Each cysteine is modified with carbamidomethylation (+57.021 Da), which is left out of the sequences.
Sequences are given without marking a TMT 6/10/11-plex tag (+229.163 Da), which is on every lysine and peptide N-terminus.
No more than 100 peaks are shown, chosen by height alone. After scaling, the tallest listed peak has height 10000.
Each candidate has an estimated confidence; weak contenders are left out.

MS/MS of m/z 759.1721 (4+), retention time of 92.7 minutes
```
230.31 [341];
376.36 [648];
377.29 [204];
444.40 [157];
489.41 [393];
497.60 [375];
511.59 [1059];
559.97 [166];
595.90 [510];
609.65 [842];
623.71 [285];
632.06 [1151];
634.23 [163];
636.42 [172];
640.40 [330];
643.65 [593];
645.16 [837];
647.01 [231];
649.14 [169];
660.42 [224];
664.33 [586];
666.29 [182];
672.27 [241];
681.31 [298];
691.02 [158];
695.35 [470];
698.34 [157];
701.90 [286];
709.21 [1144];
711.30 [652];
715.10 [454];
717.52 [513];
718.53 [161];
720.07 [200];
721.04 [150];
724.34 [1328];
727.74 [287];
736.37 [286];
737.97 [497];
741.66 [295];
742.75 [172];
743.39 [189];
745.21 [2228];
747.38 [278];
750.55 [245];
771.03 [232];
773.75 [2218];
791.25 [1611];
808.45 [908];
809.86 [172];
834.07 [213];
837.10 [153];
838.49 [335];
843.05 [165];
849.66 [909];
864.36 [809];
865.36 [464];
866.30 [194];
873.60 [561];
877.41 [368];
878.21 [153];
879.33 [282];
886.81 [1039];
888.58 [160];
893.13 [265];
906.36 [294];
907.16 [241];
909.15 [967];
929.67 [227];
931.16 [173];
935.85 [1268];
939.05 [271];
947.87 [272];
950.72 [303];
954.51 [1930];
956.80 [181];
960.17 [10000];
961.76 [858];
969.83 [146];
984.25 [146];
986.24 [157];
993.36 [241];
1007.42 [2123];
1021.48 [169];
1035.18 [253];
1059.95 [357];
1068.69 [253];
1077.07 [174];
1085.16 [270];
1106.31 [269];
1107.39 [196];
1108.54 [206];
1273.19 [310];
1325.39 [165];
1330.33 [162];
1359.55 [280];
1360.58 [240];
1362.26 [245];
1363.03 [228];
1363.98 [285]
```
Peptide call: SSMEKPVAQEPERIEFGGNIK (prob. 99%)
Intensity explained: 38% | Backbone bonds with an ion: 12 of 20 | Species: Homo sapiens | Residues whose order the peaks leave open: S2-E4, P6-V7, P11-E12, R13-E15, G18-N19, I20-K21
Peak identities: 489.41: y(2), 511.59: b(5)^2+, 609.65: b(7)^2+, 632.06: y(9)^2+, 645.16: b(8)^2+, 660.42: y(4), 664.33: b(4), 709.21: b(9)^2+, 717.52: y(5), 718.53: y(5) iso1, 724.34: b(15)^3+, 745.21: y(11)^2+, 773.75: b(10)^2+, 791.25: y(17)^3+, 864.36: y(6), 865.36: y(6) iso1, 873.60: y(13)^2+, 886.81: b(12)^2+, 909.15: y(14)^2+, 1007.42: y(16)^2+, 1273.19: b(19)^2+, 1359.55: y(20)^2+

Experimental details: The origin of the sample is Homo sapiens. Experimental condition: run type: fraction series; material: hiPSC-derived pancreatic endocrine cells and adult pancreatic islets (mixed in TMT pool); extract: basic pH reversed-phase peptide fraction. The sample was digested using trypsin. Spectra were acquired by CID fragmentation; the instrument was Orbitrap Fusion. Fragments were measured at unit resolution, so match them within 0.5 m/z.